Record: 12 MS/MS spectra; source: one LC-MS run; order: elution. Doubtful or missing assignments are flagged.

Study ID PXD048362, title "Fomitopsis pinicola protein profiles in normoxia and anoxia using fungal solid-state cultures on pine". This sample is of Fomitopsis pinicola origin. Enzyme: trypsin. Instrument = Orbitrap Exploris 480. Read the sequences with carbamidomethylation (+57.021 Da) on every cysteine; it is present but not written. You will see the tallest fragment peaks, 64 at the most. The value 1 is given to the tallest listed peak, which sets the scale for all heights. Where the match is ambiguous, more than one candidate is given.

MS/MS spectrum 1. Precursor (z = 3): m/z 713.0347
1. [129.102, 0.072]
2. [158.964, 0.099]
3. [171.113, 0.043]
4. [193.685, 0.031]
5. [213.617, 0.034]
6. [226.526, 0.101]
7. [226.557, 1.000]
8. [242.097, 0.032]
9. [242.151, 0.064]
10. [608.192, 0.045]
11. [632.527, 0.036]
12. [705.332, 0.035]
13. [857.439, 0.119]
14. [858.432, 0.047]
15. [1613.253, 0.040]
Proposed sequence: LGAVSGHLGGESSKPAAAAAEEK
Certainty: weak
Close rivals: none found
Peak labels:
* 857.439 = y9
* 129.102 = y1-H2O
* 242.151 = b3
* 858.432 = b20-NH3^2+
* 171.113 = b2

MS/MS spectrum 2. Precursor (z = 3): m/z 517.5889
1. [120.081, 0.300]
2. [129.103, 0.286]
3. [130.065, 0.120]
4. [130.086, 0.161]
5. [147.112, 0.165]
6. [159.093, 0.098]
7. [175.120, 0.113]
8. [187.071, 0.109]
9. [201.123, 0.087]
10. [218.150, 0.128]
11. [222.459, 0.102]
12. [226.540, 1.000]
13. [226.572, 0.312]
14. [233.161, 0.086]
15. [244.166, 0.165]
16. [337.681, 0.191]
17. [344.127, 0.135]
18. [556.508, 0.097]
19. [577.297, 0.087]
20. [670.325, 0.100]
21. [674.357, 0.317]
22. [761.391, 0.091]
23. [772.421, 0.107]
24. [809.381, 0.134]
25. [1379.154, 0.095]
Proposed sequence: KGTSWETSPMDIAK
Certainty: strong
Close rivals: none found
Peak labels:
* 674.357 = y6
* 129.103 = y1-H2O
* 337.681 = y6^2+
* 147.112 = y1
* 130.086 = y1-NH3
* 344.127 = int. PMD
* 218.150 = y2
* 159.093 = imm(W)
* 761.391 = y7
* 577.297 = y5
* 201.123 = y2-NH3

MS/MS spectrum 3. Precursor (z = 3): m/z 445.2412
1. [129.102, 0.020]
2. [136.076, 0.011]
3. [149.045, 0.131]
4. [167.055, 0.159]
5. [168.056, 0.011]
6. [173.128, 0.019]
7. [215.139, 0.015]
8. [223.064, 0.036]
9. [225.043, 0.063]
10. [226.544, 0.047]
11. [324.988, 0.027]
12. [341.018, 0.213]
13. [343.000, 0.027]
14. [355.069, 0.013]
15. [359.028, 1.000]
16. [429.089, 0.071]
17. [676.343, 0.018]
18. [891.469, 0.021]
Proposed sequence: IESISKDWISR
Certainty: weak
Close rivals: none found
Peak labels:
* 891.469 = y7
* 676.343 = y5
* 215.139 = a2

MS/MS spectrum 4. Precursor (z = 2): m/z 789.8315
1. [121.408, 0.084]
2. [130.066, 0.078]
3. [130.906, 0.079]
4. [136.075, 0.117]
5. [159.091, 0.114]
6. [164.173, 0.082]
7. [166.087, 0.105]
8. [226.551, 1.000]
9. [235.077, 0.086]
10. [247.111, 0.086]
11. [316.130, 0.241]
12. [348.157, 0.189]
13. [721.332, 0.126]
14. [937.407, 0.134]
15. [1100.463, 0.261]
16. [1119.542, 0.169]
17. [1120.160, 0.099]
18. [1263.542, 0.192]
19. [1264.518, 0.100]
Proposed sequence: WEYYTDMGAEGTR
Certainty: strong
Close rivals: none found
Peak labels:
* 1100.463 = y10
* 316.130 = b2
* 1263.542 = y11
* 937.407 = y9
* 721.332 = y7
* 136.075 = imm(Y)
* 159.091 = imm(W)

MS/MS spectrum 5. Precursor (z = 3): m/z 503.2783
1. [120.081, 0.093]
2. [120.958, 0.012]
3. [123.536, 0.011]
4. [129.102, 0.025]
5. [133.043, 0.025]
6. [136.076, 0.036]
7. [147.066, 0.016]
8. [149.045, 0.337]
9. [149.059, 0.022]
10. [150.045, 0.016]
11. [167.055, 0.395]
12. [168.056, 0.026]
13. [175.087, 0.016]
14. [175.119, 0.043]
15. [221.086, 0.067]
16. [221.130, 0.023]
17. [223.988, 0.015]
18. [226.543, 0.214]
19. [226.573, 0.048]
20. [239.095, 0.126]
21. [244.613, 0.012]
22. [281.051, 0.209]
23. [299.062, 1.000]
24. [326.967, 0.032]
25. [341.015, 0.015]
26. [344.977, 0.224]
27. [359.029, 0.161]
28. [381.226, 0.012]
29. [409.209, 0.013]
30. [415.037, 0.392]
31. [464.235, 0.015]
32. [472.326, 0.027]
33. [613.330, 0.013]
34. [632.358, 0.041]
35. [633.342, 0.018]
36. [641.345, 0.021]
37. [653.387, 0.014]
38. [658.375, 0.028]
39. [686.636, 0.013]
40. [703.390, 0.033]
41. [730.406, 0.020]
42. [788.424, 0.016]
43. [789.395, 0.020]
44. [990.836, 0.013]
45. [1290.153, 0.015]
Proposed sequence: QIRPYFACAILR
Certainty: strong
Close rivals: none found
Peak labels:
* 120.081 = imm(F)
* 175.119 = y1
* 632.358 = y5
* 136.076 = imm(Y)
* 703.390 = y6
* 658.375 = b5
* 472.326 = y4
* 133.043 = imm(C(cam))
* 641.345 = b5-NH3
* 788.424 = b6-NH3
* 381.226 = b3-NH3

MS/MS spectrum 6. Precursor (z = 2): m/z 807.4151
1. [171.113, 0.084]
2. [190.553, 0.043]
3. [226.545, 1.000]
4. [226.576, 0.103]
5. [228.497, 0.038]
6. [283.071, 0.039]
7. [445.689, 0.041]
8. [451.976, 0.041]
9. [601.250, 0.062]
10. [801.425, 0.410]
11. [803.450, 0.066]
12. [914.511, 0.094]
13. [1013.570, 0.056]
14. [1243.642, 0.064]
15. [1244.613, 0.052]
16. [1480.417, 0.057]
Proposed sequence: VAAEDDVIPLSTPMR
Certainty: strong
Close rivals: none found
Peak labels:
* 801.425 = y7
* 914.511 = y8
* 171.113 = b2
* 1243.642 = y11
* 601.250 = b6
* 1013.570 = y9

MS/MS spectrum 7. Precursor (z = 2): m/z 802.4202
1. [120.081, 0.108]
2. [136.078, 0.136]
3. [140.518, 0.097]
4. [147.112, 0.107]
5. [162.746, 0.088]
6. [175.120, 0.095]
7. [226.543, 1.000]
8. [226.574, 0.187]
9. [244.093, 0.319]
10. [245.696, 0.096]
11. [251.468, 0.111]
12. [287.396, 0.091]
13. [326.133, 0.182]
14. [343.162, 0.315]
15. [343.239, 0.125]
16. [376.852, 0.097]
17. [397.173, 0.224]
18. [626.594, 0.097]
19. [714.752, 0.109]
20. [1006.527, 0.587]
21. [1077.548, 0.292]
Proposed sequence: QDVALAPNASTELFK
Certainty: strong
Close rivals: none found
Peak labels:
* 1006.527 = y9
* 244.093 = b2
* 343.162 = b3
* 1077.548 = y10
* 397.173 = b4-NH3
* 326.133 = b3-NH3
* 120.081 = imm(F)
* 147.112 = y1

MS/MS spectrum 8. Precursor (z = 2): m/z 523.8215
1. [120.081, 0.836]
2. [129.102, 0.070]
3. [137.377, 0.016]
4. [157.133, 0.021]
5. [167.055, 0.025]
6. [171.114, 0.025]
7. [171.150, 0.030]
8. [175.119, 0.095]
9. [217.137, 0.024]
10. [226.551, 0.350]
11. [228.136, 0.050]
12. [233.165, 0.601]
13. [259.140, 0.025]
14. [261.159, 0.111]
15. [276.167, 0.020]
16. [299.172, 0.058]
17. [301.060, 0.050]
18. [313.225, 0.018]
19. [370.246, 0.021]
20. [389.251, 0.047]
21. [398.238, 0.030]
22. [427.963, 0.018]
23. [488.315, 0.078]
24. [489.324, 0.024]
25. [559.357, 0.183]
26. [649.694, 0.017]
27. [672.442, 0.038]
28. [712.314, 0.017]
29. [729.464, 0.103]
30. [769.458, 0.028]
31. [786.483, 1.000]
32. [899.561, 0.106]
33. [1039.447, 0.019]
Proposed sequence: FLGGIAVITR
Certainty: weak
Close rivals: FLGGLAVITR, weak
Leucine and isoleucine cannot be told apart here.
Peak labels, taking the likeliest candidate:
* 786.483 = y8
* 120.081 = imm(F)
* 233.165 = a2
* 559.357 = y5
* 261.159 = b2
* 899.561 = y9
* 729.464 = y7
* 175.119 = y1
* 488.315 = y4
* 299.172 = int. GGIA
* 228.136 = int. LGG
* 389.251 = y3
* 672.442 = y6
* 769.458 = y8-NH3
* 171.114 = int. LG
* 259.140 = y2-NH3
* 276.167 = y2

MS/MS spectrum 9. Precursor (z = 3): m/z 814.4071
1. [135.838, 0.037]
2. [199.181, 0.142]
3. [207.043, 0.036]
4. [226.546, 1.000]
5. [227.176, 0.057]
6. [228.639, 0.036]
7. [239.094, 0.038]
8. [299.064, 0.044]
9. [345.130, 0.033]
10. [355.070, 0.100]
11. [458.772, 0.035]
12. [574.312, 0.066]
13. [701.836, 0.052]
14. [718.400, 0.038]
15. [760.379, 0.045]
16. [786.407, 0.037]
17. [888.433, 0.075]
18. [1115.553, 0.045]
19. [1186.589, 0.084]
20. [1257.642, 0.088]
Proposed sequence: LLSNGDAAEAEIAANLQADHVYR
Certainty: strong
Close rivals: none found
Peak labels:
* 199.181 = a2
* 1257.642 = y11
* 1186.589 = y10
* 888.433 = y7
* 574.312 = y4
* 227.176 = b2
* 1115.553 = y9
* 760.379 = y6

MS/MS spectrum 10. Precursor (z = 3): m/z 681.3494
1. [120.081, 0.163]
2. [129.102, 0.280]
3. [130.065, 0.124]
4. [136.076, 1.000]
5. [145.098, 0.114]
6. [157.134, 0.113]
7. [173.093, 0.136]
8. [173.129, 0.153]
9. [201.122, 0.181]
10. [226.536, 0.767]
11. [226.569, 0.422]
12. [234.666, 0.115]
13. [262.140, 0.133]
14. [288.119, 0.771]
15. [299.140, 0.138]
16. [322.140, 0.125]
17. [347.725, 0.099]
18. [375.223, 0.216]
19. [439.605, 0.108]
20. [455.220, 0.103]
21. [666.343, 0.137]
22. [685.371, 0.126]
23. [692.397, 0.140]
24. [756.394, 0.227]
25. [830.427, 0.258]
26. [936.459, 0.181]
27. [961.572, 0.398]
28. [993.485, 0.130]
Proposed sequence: VGEKLTDSYLDEGFILDK
Certainty: strong
Close rivals: none found
Peak labels:
* 136.076 = imm(Y)
* 129.102 = a2
* 830.427 = b8
* 375.223 = y3
* 936.459 = y8
* 120.081 = imm(F)
* 692.397 = y6
* 262.140 = y2
* 993.485 = b9

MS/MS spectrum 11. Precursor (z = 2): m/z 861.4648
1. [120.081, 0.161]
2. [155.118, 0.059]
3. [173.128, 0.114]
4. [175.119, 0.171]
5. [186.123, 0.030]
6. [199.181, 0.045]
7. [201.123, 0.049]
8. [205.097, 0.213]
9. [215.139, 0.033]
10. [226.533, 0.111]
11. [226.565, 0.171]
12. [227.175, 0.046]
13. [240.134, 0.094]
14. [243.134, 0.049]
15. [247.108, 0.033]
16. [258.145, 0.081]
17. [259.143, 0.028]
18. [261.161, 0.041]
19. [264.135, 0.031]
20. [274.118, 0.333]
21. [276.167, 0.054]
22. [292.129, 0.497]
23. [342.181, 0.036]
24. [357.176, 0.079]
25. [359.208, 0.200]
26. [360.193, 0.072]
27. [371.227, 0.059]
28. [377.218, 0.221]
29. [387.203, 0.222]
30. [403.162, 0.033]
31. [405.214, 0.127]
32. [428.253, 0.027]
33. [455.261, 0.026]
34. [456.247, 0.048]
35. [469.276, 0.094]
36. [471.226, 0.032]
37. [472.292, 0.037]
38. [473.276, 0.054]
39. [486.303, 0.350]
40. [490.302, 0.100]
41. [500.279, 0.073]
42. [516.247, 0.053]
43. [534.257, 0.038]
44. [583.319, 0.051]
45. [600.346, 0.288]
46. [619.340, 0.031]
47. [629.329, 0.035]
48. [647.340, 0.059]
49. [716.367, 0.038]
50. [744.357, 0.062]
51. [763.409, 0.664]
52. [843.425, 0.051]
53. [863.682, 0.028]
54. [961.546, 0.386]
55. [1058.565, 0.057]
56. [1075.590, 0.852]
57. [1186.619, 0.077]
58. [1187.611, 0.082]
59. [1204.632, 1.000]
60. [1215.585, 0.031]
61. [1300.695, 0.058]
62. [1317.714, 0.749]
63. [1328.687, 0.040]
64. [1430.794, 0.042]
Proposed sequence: FGSILENVVYNPLTR
Certainty: very strong
Close rivals: none found
Peak labels:
* 1204.632 = y10
* 1075.590 = y9
* 1317.714 = y11
* 763.409 = y6
* 292.129 = b3
* 961.546 = y8
* 486.303 = y4
* 274.118 = b3-H2O
* 600.346 = y5
* 387.203 = b4-H2O
* 377.218 = a4
* 205.097 = b2
* 175.119 = y1
* 120.081 = imm(F)
* 405.214 = b4
* 173.128 = int. SI-CO
* 240.134 = int. GSI-H2O
* 469.276 = y4-NH3
* 1187.611 = y10-NH3
* 258.145 = int. GSI
* 357.176 = int. LEN
* 1186.619 = y10-H2O
* 744.357 = b7-NH3
* 371.227 = int. GSIL
* 647.340 = b6
* 1300.695 = y11-NH3
* 1058.565 = y9-NH3
* 276.167 = y2
* 583.319 = y5-NH3
* 843.425 = b8-NH3
* 243.134 = int. LE
* 201.123 = int. SI
* 456.247 = int. LENV
* 227.175 = int. IL
* 199.181 = int. IL-CO
* 1430.794 = y12
* 629.329 = b6-H2O
* 215.139 = int. LT
* 264.135 = a3
* 259.143 = y2-NH3

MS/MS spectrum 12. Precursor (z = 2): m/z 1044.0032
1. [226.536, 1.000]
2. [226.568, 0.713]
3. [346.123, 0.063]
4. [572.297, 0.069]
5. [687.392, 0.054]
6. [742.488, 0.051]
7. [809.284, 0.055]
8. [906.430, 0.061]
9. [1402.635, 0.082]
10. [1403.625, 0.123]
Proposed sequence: LLSEEIFDFSAEQMTQAK
Certainty: weak
Close rivals: none found
Peak labels:
* 1402.635 = y12
* 572.297 = b5
* 906.430 = y8